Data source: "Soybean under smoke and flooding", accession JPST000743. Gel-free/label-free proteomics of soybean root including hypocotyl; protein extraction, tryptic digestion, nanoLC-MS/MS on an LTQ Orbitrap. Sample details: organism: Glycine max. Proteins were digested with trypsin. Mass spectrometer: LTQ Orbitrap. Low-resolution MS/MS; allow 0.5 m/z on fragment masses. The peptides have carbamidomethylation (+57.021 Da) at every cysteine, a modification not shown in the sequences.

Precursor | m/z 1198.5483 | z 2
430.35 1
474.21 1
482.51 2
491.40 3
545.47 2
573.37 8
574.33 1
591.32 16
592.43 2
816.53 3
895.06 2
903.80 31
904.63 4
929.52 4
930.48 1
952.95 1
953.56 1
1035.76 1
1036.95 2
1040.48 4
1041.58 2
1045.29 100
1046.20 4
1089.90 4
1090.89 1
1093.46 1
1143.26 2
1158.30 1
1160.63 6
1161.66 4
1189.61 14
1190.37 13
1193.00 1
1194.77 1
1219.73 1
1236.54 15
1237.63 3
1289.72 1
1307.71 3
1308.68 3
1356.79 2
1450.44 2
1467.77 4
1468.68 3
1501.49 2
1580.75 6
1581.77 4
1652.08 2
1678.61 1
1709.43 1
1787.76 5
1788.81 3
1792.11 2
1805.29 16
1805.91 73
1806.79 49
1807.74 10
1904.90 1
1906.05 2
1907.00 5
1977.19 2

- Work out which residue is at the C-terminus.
  K = lysine.

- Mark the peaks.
  1045.29 y21++ | 1805.91 y18 | 1806.79 y18 13C | 903.80 y18++ | 591.32 b5 | 1236.54 y12 | 1189.61 prec-H2O++ | 573.37 b5-H2O | 1580.75 y15 | 1160.63 b11 | 1787.76 y18-H2O | 1467.77 y14 | 929.52 b9 | 1581.77 y15 13C | 1161.66 b11 13C | 1040.48 y10 | 816.53 b8 | 1237.63 y12 13C | 1307.71 y13 | 1308.68 y13 13C | 1468.68 y14 13C | 491.40 y5 | 1356.79 b13 | 592.43 b5 13C | 1041.58 y10 13C | 574.33 b5-H2O 13C | 930.48 b9 13C

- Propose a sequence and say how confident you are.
  FCPSVPGALCAPVGTFEDADGTK (firm, 99%)

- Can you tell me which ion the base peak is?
  Peak at m/z 1045.29, assigned y21++: the last 21 residues (PSVPGALCAPVGTFEDADGTK), charge 2+.

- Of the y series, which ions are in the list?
  y5, y10, y12, y13, y14, y15, y18 and y21.

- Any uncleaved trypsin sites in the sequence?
  The peptide contains none.